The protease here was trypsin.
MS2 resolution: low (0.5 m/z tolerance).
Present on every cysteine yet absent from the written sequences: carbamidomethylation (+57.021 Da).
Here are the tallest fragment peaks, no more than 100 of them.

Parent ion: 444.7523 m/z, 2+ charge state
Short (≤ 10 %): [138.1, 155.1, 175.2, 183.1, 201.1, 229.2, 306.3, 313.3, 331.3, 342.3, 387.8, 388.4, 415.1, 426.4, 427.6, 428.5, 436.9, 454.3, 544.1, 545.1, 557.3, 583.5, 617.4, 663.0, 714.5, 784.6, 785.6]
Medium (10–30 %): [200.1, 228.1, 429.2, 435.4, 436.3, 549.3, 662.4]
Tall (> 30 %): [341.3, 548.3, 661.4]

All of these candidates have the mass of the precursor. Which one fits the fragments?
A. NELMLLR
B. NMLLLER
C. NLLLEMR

NLLLEMR, candidate C. b and y ions matched to peaks: 3 for A, 3 for B and 12 for C.

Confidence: 99%
Peak labels: 200.1: a2, 228.1: b2, 306.3: y2, 313.3: a3, 341.3: b3, 454.3: b4, 548.3: y4, 549.3: y4 13C, 583.5: b5, 661.4: y5, 662.4: y5 13C, 714.5: b6